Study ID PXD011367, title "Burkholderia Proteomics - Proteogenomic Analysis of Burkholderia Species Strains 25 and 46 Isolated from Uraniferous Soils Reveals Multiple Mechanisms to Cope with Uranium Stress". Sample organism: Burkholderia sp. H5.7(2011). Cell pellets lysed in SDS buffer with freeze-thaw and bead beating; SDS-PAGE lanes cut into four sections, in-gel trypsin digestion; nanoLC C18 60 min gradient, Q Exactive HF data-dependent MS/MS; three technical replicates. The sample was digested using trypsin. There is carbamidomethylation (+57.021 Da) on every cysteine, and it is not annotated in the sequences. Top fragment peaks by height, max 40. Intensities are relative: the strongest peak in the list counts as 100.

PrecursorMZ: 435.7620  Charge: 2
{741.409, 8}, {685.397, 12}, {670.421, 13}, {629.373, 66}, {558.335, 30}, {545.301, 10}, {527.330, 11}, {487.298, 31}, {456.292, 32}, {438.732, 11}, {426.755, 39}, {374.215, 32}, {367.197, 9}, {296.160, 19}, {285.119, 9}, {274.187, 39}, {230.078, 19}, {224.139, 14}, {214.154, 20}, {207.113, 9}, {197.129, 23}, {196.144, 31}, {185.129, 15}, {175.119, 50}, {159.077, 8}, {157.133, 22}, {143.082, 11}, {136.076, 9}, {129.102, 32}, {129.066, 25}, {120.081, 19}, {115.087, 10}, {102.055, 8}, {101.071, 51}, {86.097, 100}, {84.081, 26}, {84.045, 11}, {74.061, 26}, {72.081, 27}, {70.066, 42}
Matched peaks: {"y1": 175.119, "y3": 374.215, "y4": 487.298, "y5": 558.335, "y6": 629.373, "b2-H2O": 224.139, "b3-NH3": 296.160, "b4-NH3": 367.197, "a1": 101.071, "a2": 214.154, "parent-H2O²⁺": 426.755, "internal AA-CO": 115.087, "internal AA": 143.082, "internal LA-CO": 157.133, "internal LA": 185.129, "imm Q-NH3": 84.045, "imm L/I": 86.097}
Putative peptide: QLAALAQR
Probability correct: 98%
Mods: none
Precursor error: +1.3 ppm
Backbone bonds with an ion: 5 of 7
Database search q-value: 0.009
Order not fixed by the main ion series: Q1-L2, A6-Q7